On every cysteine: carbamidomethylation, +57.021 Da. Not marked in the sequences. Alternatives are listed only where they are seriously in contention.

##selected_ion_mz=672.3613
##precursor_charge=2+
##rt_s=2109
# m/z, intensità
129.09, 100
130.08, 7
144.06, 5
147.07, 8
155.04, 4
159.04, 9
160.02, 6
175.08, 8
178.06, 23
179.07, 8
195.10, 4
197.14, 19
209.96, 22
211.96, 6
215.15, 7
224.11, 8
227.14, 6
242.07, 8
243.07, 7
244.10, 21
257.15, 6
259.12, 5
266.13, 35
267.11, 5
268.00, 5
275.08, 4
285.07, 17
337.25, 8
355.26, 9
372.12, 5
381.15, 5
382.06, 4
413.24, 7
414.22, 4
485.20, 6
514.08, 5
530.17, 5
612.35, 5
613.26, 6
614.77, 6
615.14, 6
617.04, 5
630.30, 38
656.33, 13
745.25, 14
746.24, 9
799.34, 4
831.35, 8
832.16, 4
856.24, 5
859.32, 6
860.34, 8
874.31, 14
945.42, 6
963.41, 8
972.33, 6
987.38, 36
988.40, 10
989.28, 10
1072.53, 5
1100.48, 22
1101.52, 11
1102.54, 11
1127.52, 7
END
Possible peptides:
* KLLEACTFHKP: almost certain, 99%
Precursor error: +1.0 ppm; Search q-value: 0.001; Specificity: one end was not made by the enzyme
Fragment matches:
* 224.11 = b2-H2O+
* 227.14 = y2-NH3+
* 242.07 = b2+
* 244.10 = y2+
* 337.25 = b3-H2O+
* 355.26 = b3+
* 381.15 = y3+
* 612.35 = y5-NH3+
* 799.34 = b7-NH3+
* 860.34 = y7+
* 945.42 = b8-H2O+
* 963.41 = b8+
* 972.33 = y8-NH3+
* 1072.53 = a9+
* 1100.48 = b9+
* 1101.52 = b9+ iso1

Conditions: The proteins were cleaved with trypsin. Ions fragmented via HCD. Fragment tolerance: 0.5 m/z.